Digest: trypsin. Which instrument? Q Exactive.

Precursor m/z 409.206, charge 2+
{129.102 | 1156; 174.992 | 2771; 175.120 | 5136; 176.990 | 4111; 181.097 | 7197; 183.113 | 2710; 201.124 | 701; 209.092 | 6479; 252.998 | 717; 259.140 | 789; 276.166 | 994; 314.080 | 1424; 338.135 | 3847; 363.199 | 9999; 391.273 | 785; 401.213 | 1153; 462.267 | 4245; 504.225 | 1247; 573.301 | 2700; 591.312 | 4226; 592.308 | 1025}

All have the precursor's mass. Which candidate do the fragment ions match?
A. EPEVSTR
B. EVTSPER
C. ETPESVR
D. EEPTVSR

Option A: EPEVSTR.

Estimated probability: 99%
Peak identities: {"y1": 175.120, "b2-18": 209.092, "y2-17": 259.140, "y2": 276.166, "b3-18": 338.135, "y3": 363.199, "y4": 462.267, "y5-18": 573.301, "y5": 591.312}